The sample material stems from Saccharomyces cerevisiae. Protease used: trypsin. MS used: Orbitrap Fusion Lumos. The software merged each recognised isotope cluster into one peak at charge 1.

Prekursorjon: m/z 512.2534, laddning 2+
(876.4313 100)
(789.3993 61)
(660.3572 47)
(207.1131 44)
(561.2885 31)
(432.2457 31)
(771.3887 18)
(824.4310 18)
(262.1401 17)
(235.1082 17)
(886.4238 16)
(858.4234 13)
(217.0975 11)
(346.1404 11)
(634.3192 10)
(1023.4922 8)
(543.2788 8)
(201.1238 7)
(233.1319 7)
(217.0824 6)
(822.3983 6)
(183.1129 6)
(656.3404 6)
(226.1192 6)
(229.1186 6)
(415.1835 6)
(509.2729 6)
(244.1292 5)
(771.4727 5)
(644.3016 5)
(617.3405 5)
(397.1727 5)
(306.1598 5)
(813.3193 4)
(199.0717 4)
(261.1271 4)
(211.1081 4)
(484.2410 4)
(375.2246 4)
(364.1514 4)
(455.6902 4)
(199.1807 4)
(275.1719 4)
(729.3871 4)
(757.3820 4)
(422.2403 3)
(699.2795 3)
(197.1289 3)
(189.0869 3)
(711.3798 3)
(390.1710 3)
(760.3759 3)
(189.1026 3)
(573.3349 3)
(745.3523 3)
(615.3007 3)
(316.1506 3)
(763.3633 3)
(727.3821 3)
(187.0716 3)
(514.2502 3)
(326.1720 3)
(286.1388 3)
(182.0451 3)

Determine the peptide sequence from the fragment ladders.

The precursor ion at m/z 512.2534 carries charge 2+, so its neutral mass is 1022.492 Da.

y series, C-terminal residue first, counted from water plus a proton (19.018):
y2 262.1401: +243.1223 = a gap that fits D + K, or R + S (order open)
y3 375.2246: +113.0845 = L/I
y4 432.2457: +57.0211 = G
y5 561.2885: +129.0428 = E
y6 660.3572: +99.0687 = V
y7 789.3993: +129.0421 = E
y8 876.4313: +87.0320 = S
Spacing between the final y ion and MH+: 147.07 = F

b ladder from the N-terminus, baseline proton = 1.007:
b2 235.1082: +234.1009 = a gap that fits A + Y, or F + S, or H + P (order open)
b3 364.1514: +129.0432 = E

What the steps support is FSEVEGL[243.1223]; they leave the rest open. Leu and Ile weigh the same, so both are written L.

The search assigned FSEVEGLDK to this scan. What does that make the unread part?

Gap 243.1223 -> DK (243.122)
Total: 1022.492 Da calculated, 1022.492 Da from the precursor.

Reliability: 99%
Annotation:
187.0716	int EG
189.0869	int SE-CO
199.0717	int SE-H2O
201.1238	int EV-CO
207.1131	a2
211.1081	int EV-H2O
217.0824	int SE
217.0975	b2-H2O
229.1186	int EV
235.1082	b2
244.1292	y2-H2O
262.1401	y2
286.1388	int VEG
316.1506	int SEV
346.1404	b3-H2O
364.1514	b3
375.2246	y3
415.1835	int EVEG
432.2457	y4
543.2788	y5-H2O
561.2885	y5
660.3572	y6
771.3887	y7-H2O
789.3993	y7
858.4234	y8-H2O
876.4313	y8
1023.4922	parent